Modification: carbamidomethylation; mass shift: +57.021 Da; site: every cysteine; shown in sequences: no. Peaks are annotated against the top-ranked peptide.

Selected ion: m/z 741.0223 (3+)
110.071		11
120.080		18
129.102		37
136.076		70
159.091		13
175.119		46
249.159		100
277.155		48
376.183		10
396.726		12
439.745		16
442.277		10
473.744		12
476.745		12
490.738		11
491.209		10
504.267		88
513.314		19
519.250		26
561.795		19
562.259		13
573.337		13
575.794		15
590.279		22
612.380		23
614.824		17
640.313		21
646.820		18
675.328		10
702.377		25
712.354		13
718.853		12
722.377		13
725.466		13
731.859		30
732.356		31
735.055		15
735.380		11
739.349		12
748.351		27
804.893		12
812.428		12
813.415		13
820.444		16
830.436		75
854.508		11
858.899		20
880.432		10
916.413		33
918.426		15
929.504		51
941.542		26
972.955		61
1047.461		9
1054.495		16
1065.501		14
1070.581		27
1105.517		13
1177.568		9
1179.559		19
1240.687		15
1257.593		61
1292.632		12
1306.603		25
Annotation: 129.102: y1-H2O, 136.076: imm(Y), 249.159: a2, 277.155: b2, 376.183: y3, 491.209: y4, 675.328: y6, 858.899: y15(2+), 916.413: y16(2+), 972.955: y17(2+), 1047.461: y9, 1054.495: y18(2+), 1257.593: y11
Suggested sequence: LYLDDSEKPLEENLADNDK, near certain
Modified residues: none
Formula: C95H149N23O38
Precursor mass error: +0.8 ppm
Explained intensity: 32%
Bonds covered: 9 of 18
Residues whose order the peaks leave open: D5-K8, P9-L10, E11-N13, L14-A15, N17-K19

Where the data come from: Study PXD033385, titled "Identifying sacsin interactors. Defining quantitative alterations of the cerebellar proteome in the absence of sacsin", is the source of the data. Species in the dataset: Homo sapiens and Mus musculus. Recorded for this sample: strain: C57BL/6; material: cerebellum; genotype: wild type; extract: whole tissue lysate (8 M urea); method: Orbitrap Exploris 480. Peptides were produced with trypsin as the protease. The spectra were recorded with HCD fragmentation.